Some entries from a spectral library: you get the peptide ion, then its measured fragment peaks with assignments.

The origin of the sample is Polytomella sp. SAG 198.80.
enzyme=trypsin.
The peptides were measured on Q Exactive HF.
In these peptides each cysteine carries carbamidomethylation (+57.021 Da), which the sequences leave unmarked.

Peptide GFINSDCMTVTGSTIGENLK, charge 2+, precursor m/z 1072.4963
177.101; 18 "a2"
205.096; 31 "b2"
228.133; 23 "IN internal"
314.169; 18
318.179; 28 "b3"
357.212; 18 "y3-NH3"
374.237; 66 "y3"
385.205; 27
386.200; 17
414.197; 24 "IGEN internal"
430.192; 18 "INSD internal"
503.279; 21 "y4"
519.255; 19 "b5"
543.279; 24 "y5-NH3"
560.302; 294 "y5"
608.174; 17
673.385; 84 "y6"
716.309; 23
759.266; 19
774.429; 83 "y7"
777.283; 19 "b7-NH3"
829.396; 35
843.031; 18
861.459; 118 "y8"
873.419; 35
918.484; 456 "y9"
928.452; 218
975.497; 25
1002.511; 36 "y10-NH3"
1019.531; 999 "y10"
1059.491; 64
1118.597; 501 "y11"
1201.602; 80
1219.645; 521 "y12"
1350.658; 356
1492.673; 97
1510.721; 247 "y14"
1625.737; 174 "y15"
1648.759; 575
1712.762; 208 "y16"
Confidence: almost certain

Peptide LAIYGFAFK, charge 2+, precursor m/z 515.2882
120.080; 118 "F immonium"
129.101; 88 "y1-H2O"
136.075; 59 "Y immonium"
147.112; 90 "y1"
157.133; 221 "a2"
175.118; 88
185.127; 192 "b2"
258.143; 58
276.133; 74 "GFA internal"
294.180; 120 "y2"
313.186; 52
318.179; 62
347.192; 67
365.215; 141 "y3"
368.153; 109
385.216; 406
401.283; 54
439.195; 94 "YGFA internal"
453.252; 50
460.277; 83
482.269; 81
512.286; 66 "y4"
529.340; 107
543.323; 56
558.269; 66
569.303; 498 "y5"
576.269; 66
600.376; 559
611.315; 115
636.334; 132
664.360; 466
668.332; 746
713.460; 565
732.369; 999 "y6"
753.422; 433
763.427; 196
781.415; 472
842.503; 926
845.443; 315 "y7"
916.487; 143 "y8"
Confidence: almost certain

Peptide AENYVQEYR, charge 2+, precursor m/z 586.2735
136.076; 18 "Y immonium"
155.082; 15
173.092; 72 "a2"
175.119; 31 "y1"
201.087; 66 "b2"
233.093; 10
244.092; 13 "EN internal"
250.119; 55 "NY-CO internal"
278.115; 21 "NY internal"
315.130; 76 "b3"
321.156; 23 "y2-NH3"
338.182; 137 "y2"
344.125; 11
360.156; 10
377.181; 25 "NYV internal"
390.130; 12
432.189; 26
443.193; 24
450.199; 36 "y3-NH3"
467.226; 86 "y3"
478.193; 15 "b4"
507.280; 19
532.242; 31
560.248; 13
578.258; 109 "y4-NH3"
595.283; 506 "y4"
622.897; 13
677.330; 29 "y5-NH3"
694.352; 759 "y5"
816.419; 31
857.417; 571 "y6"
867.397; 132
954.434; 242 "y7-NH3"
971.458; 999 "y7"
1082.479; 88
1111.465; 143
Confidence: almost certain

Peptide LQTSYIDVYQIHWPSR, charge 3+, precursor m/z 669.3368
136.075; 85 "Y immonium"
242.148; 60 "b2"
260.138; 173
288.132; 236
334.138; 65
359.203; 167 "y3"
401.217; 83
537.282; 54
543.767; 52 "y8(2+)"
545.279; 275 "y4"
593.304; 70 "y9(2+)"
607.315; 119
614.295; 47
621.278; 49
650.818; 89 "y10(2+)"
660.321; 65
682.337; 407 "y5"
704.351; 155
707.360; 79 "y11(2+)"
708.362; 171
731.354; 79
760.389; 58
789.388; 46
793.452; 66
795.421; 245 "y6"
804.388; 83
822.405; 448
857.443; 128
863.441; 54
892.407; 427
906.446; 61 "y7-NH3"
918.445; 120
923.479; 356 "y7"
935.487; 521
963.555; 96
1048.574; 601
1086.538; 840 "y8"
1185.606; 401 "y9"
1300.631; 999 "y10"
1413.710; 229 "y11"
Confidence: almost certain